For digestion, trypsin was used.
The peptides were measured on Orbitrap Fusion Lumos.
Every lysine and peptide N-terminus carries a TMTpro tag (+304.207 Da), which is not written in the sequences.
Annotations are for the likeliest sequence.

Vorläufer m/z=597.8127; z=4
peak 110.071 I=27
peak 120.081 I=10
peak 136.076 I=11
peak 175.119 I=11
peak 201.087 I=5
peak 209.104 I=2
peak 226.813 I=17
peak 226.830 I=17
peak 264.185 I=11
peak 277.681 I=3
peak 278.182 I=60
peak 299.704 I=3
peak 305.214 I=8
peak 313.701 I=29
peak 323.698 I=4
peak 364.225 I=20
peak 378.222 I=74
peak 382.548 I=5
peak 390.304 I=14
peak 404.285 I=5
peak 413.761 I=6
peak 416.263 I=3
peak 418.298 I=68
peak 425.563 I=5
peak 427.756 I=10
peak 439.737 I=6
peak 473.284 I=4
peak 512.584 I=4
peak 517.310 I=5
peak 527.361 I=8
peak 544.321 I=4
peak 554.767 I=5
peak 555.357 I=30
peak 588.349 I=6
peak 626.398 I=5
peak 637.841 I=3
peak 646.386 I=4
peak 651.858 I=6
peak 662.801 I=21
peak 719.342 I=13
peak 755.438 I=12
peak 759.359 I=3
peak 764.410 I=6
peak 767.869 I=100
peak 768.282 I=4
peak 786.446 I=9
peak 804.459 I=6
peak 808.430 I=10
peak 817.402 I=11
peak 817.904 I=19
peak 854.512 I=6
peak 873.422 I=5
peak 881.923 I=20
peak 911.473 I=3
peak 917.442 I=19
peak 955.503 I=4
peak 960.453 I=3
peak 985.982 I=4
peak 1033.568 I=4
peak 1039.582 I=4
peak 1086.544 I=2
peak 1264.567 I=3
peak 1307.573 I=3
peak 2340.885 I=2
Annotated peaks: y1 = 175.119, y3 = 416.263, y4 = 517.310, y5 = 588.349, y7 = 808.430, y8 = 955.503, y9 = 1086.544, y11++ = 662.801, y12++ = 719.342, y13++ = 767.869, y14++ = 817.402, y15++ = 881.923, y16++ = 917.442, y17++ = 985.982, b1 = 418.298, b2 = 555.357, b2++ = 278.182, b3 = 626.398, b3++ = 313.701, b4 = 755.438, b4++ = 378.222, b5 = 854.512, b5++ = 427.756, b9++ = 651.858, y11-NH3 = 1307.573, y13-NH3++ = 759.359, y15-NH3++ = 873.422, a1 = 390.304, a2 = 527.361, int. AE = 201.087, int. HA = 209.104, imm(H) = 110.071, imm(F) = 120.081, imm(Y) = 136.076, whole tag = 305.214, y14++ M+1 = 817.904
Proposed sequence: IHAEVPLSEMFGYATQLR with a sodium ion in place of a proton (+21.982 Da); the site is not settled
Certainty: 0.90
Neutral mass: 2387.222 Da